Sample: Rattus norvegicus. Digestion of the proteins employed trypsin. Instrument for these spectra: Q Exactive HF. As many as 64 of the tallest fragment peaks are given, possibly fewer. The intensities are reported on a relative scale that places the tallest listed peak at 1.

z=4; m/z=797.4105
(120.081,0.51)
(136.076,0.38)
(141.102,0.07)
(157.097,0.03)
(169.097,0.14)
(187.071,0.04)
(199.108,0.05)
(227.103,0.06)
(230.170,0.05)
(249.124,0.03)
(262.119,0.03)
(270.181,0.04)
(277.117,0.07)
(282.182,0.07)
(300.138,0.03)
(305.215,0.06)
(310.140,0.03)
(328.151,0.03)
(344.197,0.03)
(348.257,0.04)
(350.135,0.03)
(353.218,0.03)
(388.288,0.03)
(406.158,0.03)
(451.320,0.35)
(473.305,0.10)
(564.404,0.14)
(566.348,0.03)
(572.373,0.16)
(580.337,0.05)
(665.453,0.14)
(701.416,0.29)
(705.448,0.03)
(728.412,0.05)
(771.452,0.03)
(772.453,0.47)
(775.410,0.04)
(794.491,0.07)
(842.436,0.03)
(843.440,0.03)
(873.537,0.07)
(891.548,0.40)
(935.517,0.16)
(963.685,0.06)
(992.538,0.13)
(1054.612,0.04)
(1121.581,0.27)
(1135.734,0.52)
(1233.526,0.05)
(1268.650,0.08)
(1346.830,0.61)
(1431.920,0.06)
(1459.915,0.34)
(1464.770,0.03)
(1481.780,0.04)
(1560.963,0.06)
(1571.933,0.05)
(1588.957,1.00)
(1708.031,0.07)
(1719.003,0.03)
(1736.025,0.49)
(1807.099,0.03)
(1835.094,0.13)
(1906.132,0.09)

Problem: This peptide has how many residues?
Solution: 22 residues in total.

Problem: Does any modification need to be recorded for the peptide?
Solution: Yep: a TMTpro tag on the N-terminus and a TMTpro tag on K22.

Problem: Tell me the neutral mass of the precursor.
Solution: 3185.613 Da, where the mass equals 4 times (m/z − 1.00728).

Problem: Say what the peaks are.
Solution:
| m/z | ion |
|---|---|
| 451.320 | y_1 |
| 564.404 | y_2 |
| 665.453 | y_3 |
| 794.491 | y_4 |
| 891.548 | y_5 |
| 1054.612 | y_6 |
| 473.305 | b_2 |
| 572.373 | b_3 |
| 701.416 | b_4 |
| 772.453 | b_5 |
| 935.517 | b_6 |
| 992.538 | b_7 |
| 1121.581 | b_8 |
| 1268.650 | b_9 |
| 873.537 | y_5-H2O |
| 1464.770 | b_11-H2O |
| 187.071 | int GE |
| 199.108 | int PE-CO |
| 227.103 | int PE |
| 249.124 | int EF-CO |
| 277.117 | int EF |
| 310.140 | int PET-H2O |
| 328.151 | int PET |
| 350.135 | int YGE |
| 406.158 | int FEE |
| 120.081 | immonium F |
| 136.076 | immonium Y |
| 305.215 | tag ion |

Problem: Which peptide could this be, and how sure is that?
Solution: [+304.2071]-PAVEAYGEFLTMFEENYPETLK[+304.2071]
Assignment confidence: confident

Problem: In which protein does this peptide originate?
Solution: SEC14-like protein 2 (Sec14l2, Q99MS0), residues 166 to 187.

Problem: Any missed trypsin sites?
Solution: Count: 0.

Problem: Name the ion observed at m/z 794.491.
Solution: Ion y_4 is the peak at m/z 794.491: the last 4 residues (ETLK), charge 1+.

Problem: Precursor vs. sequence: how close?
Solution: Calculated m/z 797.4105 implies an error of 0.0 ppm.